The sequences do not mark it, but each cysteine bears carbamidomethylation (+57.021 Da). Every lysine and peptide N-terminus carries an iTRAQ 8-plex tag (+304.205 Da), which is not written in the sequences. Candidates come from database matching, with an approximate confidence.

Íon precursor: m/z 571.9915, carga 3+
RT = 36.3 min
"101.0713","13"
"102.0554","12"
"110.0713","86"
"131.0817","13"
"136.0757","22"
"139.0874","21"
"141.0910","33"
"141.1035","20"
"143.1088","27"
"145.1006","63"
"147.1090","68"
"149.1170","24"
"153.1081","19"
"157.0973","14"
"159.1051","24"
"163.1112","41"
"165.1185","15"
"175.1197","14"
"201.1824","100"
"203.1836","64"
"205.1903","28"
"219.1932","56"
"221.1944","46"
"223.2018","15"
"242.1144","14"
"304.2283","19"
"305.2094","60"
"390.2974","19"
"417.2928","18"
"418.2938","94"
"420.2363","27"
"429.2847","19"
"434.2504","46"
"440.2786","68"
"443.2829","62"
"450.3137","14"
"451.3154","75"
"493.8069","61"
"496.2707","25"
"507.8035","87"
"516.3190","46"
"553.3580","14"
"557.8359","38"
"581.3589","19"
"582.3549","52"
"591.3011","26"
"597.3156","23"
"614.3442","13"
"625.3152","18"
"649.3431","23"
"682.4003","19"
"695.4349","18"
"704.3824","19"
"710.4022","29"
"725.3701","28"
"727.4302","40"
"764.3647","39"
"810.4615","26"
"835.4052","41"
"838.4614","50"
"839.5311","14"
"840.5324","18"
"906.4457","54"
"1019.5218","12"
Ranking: {"ETDNAAIIMK": "confident, 99%"}
PTMs: only the fixed ones
Calculated monoisotopic mass: 1712.9592 Da
Mass error: -3.8 ppm
Intensity explained: 21%
Bond coverage: 7 of 9
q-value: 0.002
Neutral mass: 1712.953 Da
Residues the ladder does not order: T2-N4
Fragment annotation: 451.32 [y1+] | 440.28 [y5++] | 305.21 [tag ion] | 906.45 [b6+] | 582.35 [y2+] | 434.25 [b1+] | 835.41 [b5+] | 764.36 [b4+] | 695.43 [y3+] | 1019.52 [b7+] | 102.06 [imm E]

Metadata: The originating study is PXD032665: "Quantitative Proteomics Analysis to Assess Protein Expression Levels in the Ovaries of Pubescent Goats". The sample material stems from Capra hircus. The peptides result from digestion with trypsin. Spectrometer: Q Exactive HF.